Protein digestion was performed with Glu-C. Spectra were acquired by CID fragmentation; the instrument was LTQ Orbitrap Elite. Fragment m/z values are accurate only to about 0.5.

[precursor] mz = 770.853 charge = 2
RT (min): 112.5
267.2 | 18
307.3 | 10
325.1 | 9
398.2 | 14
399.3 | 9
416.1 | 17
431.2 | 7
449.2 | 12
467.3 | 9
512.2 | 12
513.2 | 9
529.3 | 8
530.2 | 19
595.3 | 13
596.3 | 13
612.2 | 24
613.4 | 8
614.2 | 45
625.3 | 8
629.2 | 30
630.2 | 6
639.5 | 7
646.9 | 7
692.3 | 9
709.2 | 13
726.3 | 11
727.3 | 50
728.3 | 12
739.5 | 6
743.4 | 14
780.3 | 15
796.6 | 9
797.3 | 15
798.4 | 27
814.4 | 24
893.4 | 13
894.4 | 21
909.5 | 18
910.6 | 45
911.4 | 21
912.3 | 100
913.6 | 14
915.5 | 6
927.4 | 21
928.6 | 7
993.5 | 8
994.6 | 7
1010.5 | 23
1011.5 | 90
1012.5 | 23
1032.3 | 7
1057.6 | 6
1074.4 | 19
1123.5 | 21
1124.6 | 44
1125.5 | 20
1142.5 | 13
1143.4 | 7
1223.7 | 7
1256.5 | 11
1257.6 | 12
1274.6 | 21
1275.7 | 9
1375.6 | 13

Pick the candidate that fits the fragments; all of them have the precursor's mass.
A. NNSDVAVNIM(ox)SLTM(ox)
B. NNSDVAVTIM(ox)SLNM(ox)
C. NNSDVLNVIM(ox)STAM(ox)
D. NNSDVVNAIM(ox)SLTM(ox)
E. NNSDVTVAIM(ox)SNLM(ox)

Choice D (NNSDVVNAIM(ox)SLTM(ox)).

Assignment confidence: very high, 99%
Peaks accounted for:
| m/z | ion |
|---|---|
| 912.3 | y8 |
| 1011.5 | y9 |
| 727.3 | y6 |
| 614.2 | y5 |
| 629.2 | b6 |
| 798.4 | y7 |
| 612.2 | b6-NH3 |
| 814.4 | b8 |
| 1012.5 | y9 M+1 |
| 1274.6 | b12 |
| 927.4 | b9 |
| 894.4 | y8-H2O |
| 530.2 | b5 |
| 1074.4 | b10 |
| 267.2 | y2 |
| 780.3 | y7-H2O |
| 797.3 | b8-NH3 |
| 743.4 | b7 |
| 1375.6 | b13 |
| 709.2 | y6-H2O |
| 449.2 | y4-H2O |
| 512.2 | b5-H2O |
| 728.3 | y6 M+1 |
| 1257.6 | b12-NH3 |
| 1256.5 | b12-H2O |
| 726.3 | b7-NH3 |
| 1275.7 | b12 M+1 |
| 467.3 | y4 |
| 613.4 | b6-NH3 M+1 |
| 993.5 | y9-H2O |
| 431.2 | b4 |
| 1057.6 | b10-NH3 |
| 630.2 | b6 M+1 |